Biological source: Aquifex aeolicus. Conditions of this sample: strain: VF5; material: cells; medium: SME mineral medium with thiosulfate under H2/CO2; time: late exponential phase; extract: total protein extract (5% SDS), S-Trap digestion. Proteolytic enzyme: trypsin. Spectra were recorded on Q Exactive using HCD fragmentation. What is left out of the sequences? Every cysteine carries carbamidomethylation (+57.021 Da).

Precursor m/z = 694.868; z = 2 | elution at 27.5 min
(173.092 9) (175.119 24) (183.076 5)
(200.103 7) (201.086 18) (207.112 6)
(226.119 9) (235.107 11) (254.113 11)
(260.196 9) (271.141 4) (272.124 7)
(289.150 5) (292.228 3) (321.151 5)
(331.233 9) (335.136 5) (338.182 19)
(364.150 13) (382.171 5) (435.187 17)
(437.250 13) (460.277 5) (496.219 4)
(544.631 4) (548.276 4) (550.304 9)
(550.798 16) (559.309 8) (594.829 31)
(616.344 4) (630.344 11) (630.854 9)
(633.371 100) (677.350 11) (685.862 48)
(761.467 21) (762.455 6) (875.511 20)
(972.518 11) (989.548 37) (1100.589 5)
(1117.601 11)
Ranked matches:
- EAAQNNKPVVYR: near certain, 99%
Molecular formula: C60H97N19O19; Backbone bonds with an ion: 10 of 11; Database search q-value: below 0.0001; Source protein: Uncharacterized lipoprotein aq_615 (aq_615, O66867); Residues: 79-90; Observed mass: 1387.721 Da
Fragment assignments:
| m/z | ion |
|---|---|
| 173.092 | a(2) |
| 175.119 | y(1) |
| 183.076 | b(2)-H2O |
| 200.103 | int(AQ) |
| 201.086 | b(2) |
| 254.113 | b(3)-H2O |
| 271.141 | int(AAQ) |
| 272.124 | b(3) |
| 321.151 | y(2)-NH3 |
| 338.182 | y(2) |
| 382.171 | b(4)-H2O |
| 437.250 | y(3) |
| 496.219 | b(5)-H2O |
| 550.798 | y(9)-NH3++ |
| 559.309 | y(9)++ |
| 594.829 | y(10)++ |
| 616.344 | y(5)-NH3 |
| 630.344 | y(11)++ |
| 633.371 | y(5) |
| 685.862 | prec-H2O++ |
| 761.467 | y(6) |
| 875.511 | y(7) |
| 972.518 | y(8)-NH3 |
| 989.548 | y(8) |
| 1100.589 | y(9)-NH3 |
| 1117.601 | y(9) |